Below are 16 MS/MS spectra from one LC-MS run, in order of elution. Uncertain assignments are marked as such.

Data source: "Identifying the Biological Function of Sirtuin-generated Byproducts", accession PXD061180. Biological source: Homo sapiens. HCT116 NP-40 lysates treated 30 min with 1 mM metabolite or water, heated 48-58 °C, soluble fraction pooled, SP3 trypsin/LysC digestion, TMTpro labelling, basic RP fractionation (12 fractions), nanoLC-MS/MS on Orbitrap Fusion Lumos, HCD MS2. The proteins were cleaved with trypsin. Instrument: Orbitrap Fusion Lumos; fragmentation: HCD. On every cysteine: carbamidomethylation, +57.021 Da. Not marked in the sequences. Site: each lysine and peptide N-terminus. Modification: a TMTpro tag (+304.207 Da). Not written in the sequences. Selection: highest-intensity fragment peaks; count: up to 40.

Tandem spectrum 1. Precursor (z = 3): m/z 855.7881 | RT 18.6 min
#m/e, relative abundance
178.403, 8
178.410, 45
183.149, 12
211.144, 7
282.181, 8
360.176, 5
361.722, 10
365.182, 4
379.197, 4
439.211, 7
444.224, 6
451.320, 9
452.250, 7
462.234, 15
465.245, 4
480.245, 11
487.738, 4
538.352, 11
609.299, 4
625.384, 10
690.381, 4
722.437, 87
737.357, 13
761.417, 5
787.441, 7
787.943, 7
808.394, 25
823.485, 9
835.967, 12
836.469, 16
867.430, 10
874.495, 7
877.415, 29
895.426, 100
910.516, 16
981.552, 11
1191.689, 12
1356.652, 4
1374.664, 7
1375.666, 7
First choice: no confident match

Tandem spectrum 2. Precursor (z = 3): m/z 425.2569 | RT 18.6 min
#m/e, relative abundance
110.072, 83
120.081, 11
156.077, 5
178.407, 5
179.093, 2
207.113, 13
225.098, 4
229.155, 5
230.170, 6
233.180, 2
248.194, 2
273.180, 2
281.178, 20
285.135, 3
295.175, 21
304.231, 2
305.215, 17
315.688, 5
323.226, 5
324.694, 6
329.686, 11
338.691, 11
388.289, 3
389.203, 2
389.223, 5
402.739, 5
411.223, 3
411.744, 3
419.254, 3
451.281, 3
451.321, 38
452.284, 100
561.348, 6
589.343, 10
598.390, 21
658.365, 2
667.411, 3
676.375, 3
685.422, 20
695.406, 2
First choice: none found

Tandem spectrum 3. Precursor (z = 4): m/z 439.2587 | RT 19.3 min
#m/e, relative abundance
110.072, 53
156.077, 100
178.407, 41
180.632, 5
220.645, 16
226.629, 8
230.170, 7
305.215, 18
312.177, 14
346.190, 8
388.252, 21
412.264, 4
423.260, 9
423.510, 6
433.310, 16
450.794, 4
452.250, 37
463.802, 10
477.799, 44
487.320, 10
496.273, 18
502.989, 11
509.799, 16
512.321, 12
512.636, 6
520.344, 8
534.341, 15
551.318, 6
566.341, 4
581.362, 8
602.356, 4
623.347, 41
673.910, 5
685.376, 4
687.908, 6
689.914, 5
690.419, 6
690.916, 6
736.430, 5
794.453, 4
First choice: no peptide assigned

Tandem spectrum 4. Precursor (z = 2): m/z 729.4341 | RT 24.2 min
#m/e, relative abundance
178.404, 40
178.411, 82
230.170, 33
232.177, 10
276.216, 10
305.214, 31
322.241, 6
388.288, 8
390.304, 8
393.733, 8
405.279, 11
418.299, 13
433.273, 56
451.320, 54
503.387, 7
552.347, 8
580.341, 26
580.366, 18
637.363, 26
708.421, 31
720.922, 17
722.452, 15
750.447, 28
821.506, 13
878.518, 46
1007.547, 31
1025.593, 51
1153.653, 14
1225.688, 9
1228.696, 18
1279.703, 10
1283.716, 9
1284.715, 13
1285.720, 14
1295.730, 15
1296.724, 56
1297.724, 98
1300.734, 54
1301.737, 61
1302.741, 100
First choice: QFGLQEK
Conf.: confident
Calculated monoisotopic mass: 1456.8535 Da
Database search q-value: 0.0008
Taxon: Homo sapiens
Peak labels: 305.214 is tag ion | 405.279 is a1 | 433.273 is b1 | 451.320 is y1 | 552.347 is a2 | 580.341 is b2 | 580.366 is y2 | 637.363 is b3 | 708.421 is y3 | 720.922 is p-NH3++ | 722.452 is a4 | 750.447 is b4 | 821.506 is y4 | 1007.547 is b6 | 1025.593 is y6

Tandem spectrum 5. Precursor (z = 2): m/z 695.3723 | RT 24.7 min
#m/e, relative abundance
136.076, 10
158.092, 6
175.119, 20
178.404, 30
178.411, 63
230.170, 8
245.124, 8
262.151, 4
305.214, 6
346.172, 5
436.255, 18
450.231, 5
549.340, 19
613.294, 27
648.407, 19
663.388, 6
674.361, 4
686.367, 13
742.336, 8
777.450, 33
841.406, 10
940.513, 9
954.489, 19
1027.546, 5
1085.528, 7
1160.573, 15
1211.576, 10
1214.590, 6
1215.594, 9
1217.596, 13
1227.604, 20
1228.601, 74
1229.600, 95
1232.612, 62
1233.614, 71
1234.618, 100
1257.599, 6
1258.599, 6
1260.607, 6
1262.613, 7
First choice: MLISSEYSR
Conf.: likely
Peak labels: 136.076 is immonium Y | 158.092 is y1-NH3 | 175.119 is y1 | 245.124 is y2-NH3 | 262.151 is y2 | 305.214 is tag ion | 436.255 is b1 | 549.340 is b2 | 686.367 is p-H2O++ | 841.406 is y7 | 954.489 is y8

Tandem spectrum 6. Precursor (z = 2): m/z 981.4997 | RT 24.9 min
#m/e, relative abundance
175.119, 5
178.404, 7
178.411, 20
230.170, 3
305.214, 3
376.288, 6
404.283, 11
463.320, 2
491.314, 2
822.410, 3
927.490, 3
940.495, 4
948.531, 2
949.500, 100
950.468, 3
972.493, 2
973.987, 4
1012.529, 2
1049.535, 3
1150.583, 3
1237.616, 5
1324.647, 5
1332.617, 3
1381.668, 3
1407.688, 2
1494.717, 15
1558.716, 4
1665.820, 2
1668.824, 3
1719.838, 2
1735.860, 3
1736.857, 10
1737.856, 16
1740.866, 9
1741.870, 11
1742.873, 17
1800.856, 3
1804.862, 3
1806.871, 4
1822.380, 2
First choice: VSM[+15.9949]SSTVQGSNIFER
Conf.: confident
Calculated monoisotopic mass: 1960.9849 Da
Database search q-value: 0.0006
Taxon: Homo sapiens
Peak labels: 175.119 is y1 | 305.214 is tag ion | 376.288 is a1 | 404.283 is b1 | 463.320 is a2 | 491.314 is b2 | 822.410 is y7 | 948.531 is b7-CH4SO | 949.500 is p-CH4SO++ | 950.468 is y8 | 972.493 is p-H2O++ | 1012.529 is b7 | 1049.535 is y9 | 1150.583 is y10 | 1237.616 is y11 | 1324.647 is y12 | 1381.668 is b11-NH3 | 1407.688 is y13-CH4SO | 1494.717 is y14-CH4SO | 1558.716 is y14

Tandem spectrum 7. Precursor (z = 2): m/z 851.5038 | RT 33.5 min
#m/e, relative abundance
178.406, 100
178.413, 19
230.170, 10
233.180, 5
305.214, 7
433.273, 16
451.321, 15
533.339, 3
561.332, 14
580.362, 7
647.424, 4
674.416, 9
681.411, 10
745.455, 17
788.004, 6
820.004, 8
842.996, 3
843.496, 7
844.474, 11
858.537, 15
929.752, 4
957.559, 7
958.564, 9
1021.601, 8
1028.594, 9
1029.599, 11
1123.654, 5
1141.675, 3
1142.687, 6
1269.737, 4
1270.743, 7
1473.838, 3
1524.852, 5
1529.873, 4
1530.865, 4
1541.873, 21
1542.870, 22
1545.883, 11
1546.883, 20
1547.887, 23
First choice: QQLALYTEK
Conf.: confident
Calculated monoisotopic mass: 1700.9958 Da
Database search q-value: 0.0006
Taxon: Homo sapiens
Peak labels: 305.214 is tag ion | 433.273 is b1 | 451.321 is y1 | 533.339 is a2 | 561.332 is b2 | 580.362 is y2 | 674.416 is b3 | 681.411 is y3 | 745.455 is b4 | 842.996 is p-NH3++ | 843.496 is p-NH3++ 13C | 844.474 is y4 | 858.537 is b5 | 957.559 is y5 | 958.564 is y5 13C | 1021.601 is b6 | 1028.594 is y6 | 1029.599 is y6 13C | 1141.675 is y7 | 1269.737 is y8

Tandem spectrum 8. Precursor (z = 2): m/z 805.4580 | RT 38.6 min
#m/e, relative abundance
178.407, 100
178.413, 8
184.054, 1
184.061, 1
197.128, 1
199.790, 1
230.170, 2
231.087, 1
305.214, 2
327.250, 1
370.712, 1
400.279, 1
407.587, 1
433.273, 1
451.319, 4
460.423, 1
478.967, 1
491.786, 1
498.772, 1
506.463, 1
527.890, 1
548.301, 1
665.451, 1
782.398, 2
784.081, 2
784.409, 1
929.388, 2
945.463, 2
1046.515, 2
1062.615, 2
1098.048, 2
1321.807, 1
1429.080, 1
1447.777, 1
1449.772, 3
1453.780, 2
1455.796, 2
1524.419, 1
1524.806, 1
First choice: QDSFYTLK
Conf.: probable
Calculated monoisotopic mass: 1608.9009 Da
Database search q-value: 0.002
Taxon: Homo sapiens
Peak labels: 305.214 is tag ion | 433.273 is b1 | 451.319 is y1 | 548.301 is b2 | 665.451 is y3 | 782.398 is b4 | 945.463 is b5 | 1046.515 is b6 | 1062.615 is y6

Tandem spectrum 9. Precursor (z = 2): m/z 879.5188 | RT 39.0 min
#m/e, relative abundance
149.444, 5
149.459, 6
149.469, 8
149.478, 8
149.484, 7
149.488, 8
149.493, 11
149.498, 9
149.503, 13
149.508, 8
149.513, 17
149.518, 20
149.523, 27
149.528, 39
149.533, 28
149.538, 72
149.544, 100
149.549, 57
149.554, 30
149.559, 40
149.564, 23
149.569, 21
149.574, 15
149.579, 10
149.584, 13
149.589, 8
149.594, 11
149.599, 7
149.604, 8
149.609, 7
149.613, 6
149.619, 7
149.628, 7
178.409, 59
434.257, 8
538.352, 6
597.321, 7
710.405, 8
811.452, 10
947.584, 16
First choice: EYITPAQISK
Conf.: probable
Calculated monoisotopic mass: 1757.0220 Da
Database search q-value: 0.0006
Taxon: Homo sapiens
Peak labels: 434.257 is b1 | 538.352 is y2 | 597.321 is b2 | 710.405 is b3 | 811.452 is b4 | 947.584 is y6

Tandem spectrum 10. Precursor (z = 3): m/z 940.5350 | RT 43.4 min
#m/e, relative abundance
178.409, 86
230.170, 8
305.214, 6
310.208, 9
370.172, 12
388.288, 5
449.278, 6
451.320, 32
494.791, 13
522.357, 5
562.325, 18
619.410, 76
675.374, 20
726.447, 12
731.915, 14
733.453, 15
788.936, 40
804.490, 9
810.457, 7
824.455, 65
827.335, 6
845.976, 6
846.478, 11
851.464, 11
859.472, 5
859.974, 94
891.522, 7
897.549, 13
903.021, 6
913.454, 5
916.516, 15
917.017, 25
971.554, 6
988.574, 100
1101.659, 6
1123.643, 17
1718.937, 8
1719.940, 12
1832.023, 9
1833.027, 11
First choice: unassigned

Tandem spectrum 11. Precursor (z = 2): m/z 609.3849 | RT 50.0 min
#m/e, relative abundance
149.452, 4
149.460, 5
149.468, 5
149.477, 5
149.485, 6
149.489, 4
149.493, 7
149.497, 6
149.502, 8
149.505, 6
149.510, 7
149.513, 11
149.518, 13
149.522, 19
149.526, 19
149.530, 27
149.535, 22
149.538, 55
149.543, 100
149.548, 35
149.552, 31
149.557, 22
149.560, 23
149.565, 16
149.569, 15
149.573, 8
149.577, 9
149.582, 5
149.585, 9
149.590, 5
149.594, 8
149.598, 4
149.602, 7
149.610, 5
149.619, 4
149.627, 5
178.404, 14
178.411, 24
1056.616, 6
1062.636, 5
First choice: unknown

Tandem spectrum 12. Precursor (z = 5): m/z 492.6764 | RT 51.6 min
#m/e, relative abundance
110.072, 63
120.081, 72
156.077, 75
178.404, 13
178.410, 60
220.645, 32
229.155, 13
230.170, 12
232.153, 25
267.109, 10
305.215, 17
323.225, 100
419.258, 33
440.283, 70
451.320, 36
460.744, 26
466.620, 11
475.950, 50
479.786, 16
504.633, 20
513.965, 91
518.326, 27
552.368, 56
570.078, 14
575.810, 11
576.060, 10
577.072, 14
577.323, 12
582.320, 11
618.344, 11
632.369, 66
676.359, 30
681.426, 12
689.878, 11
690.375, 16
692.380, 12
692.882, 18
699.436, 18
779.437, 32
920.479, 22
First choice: none found

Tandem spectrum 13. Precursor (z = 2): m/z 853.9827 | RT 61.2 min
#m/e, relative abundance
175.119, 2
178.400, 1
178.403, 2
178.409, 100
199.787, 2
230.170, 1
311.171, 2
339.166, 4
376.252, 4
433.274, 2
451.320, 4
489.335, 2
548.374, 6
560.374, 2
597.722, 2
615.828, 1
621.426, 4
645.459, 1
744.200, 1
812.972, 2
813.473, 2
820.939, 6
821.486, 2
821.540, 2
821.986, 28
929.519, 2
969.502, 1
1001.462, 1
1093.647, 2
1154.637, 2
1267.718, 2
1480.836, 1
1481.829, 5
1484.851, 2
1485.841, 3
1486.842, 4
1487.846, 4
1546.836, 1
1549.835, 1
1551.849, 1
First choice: none found

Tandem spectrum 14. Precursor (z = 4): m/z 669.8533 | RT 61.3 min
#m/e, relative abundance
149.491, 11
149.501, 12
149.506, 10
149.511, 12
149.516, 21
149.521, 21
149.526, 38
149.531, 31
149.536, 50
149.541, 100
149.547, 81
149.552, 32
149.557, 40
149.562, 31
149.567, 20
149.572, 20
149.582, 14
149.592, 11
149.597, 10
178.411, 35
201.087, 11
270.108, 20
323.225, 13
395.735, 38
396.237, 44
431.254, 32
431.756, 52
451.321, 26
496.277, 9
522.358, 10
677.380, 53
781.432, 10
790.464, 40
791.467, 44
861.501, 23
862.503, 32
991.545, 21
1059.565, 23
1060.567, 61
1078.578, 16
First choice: unassigned

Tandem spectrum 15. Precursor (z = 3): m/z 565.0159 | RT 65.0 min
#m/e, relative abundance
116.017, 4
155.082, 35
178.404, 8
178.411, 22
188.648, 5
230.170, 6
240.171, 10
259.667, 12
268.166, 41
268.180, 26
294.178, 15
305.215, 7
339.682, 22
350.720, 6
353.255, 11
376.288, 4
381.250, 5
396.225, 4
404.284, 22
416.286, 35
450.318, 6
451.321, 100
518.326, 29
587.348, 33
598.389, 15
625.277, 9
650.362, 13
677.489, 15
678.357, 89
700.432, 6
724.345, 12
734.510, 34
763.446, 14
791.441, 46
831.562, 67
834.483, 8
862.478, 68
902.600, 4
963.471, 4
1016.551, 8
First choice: VNCLAPGLIK
Conf.: confident
Calculated monoisotopic mass: 1692.0253 Da
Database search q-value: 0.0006
Peak labels: 155.082 is internal PG | 268.166 is internal PGL | 305.215 is tag ion | 376.288 is a1 | 381.250 is internal PGLI | 404.284 is b1 | 416.286 is y5++ | 451.321 is y1 | 518.326 is b2 | 650.362 is a3 | 677.489 is y3 | 678.357 is b3 | 734.510 is y4 | 763.446 is a4 | 791.441 is b4 | 831.562 is y5 | 834.483 is a5 | 862.478 is b5 | 902.600 is y6 | 1016.551 is b7

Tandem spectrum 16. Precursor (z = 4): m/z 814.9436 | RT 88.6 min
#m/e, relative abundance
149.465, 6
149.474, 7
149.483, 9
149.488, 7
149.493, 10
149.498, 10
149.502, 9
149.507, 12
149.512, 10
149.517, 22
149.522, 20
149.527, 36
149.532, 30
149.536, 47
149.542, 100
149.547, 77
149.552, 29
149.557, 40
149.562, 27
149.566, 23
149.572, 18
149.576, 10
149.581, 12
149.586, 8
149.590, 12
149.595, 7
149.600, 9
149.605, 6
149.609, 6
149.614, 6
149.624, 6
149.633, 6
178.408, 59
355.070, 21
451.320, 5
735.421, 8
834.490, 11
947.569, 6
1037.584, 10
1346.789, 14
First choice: EVTTVLQADSAEYAQPLVGGIVGTLHQR
Conf.: possible
Peak labels: 735.421 is b4 | 834.490 is b5 | 947.569 is b6 | 1037.584 is y10 | 1346.789 is y13